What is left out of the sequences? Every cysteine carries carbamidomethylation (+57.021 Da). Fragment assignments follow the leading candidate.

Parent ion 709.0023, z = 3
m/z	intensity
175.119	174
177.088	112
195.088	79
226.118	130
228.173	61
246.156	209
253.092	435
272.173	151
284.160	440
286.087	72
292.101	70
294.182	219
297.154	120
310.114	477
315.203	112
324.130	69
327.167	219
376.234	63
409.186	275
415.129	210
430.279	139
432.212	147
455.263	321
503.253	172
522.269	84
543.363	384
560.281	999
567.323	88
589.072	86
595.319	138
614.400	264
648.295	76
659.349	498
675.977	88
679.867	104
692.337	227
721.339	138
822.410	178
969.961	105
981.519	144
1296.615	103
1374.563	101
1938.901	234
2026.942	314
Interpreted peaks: y(1) +R (175.12) | y(2) +A (246.16) | y(4) +AI (430.28) | y(5) +L (543.36) | y(6) +A (614.40) | y(7)++ +H (376.23) | y(9) +DD (981.52) | y(12) +AED (1296.62) | y(18) (1938.90) | y(18)++ (969.96) | b(13) (1374.56) | y(13)-H2O++ (721.34) | b(3)-H2O (226.12) | internal ADH (324.13)
Ranked matches:
1. VSGVADHYAEDDDHALAIAR | 90%
Modifications: none
Calculated monoisotopic mass: 2123.9872 Da
Mass error: -1.0 ppm
Bonds covered: 9 of 19
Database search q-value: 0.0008

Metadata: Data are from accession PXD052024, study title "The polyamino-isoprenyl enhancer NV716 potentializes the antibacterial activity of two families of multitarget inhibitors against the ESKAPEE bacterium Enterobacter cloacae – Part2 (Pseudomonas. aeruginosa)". In terms of species, the sample is from Pseudomonas aeruginosa BWHPSA046. Target proteins of the cyclophostin/cyclipostin analog inhibitor probe CyC32yne were captured from a total lysate of Pseudomonas aeruginosa PAO1 by click-chemistry activity-based protein profiling. Probe-treated lysate was compared with a DMSO control lysate by label-free proteomics. Sample conditions: strain: PAO1; material: total cell lysate; extract: streptavidin enrichment of desthiobiotin-clicked proteins. Proteins were digested with trypsin. These spectra were measured on Q Exactive Plus. Where isotope peaks gave a fragment's charge, it was converted to its singly charged m/z.